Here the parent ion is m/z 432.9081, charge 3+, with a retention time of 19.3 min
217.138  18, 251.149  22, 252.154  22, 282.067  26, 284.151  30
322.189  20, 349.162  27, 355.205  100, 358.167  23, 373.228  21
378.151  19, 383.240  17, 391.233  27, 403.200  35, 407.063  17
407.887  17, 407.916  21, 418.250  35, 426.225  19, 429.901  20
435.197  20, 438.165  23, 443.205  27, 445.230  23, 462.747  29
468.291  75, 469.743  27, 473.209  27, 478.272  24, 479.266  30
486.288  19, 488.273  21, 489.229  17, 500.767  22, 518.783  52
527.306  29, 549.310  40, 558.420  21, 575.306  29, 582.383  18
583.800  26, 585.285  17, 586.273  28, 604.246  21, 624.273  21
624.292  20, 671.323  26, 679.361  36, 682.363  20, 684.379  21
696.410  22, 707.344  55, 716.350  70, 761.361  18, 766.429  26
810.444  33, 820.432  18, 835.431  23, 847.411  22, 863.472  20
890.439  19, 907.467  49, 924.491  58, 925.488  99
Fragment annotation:
- 355.205: y3
- 468.291: y4
- 810.444: y7
- 924.491: y8
- 462.747: y8(2+)
- 373.228: b3
- 716.350: b6
- 907.467: y8-NH3
- 583.800: y10-NH3(2+)
- 925.488: b8-NH3
- 217.138: a2
- 322.189: LHA internal
Candidates:
  LMKNDNLLHAK: confident, 98%
Calculated mass: 1295.7020 Da
Error: +0.4 ppm
Intensity explained: 32%
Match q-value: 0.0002
From protein: Outer membrane protein beta-barrel domain-containing protein (SAMN05444388_101116, A0A1M5FVW5)
Organism: Flavobacterium johnsoniae
Residues whose order the peaks leave open: L1-K3, D5-N6, H9-K11

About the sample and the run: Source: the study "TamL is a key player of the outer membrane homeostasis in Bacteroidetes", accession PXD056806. Sample source (organism): Flavobacterium johnsoniae. Conditions of this sample: medium: CYE medium. The proteins had been digested by trypsin. The instrument was timsTOF Pro.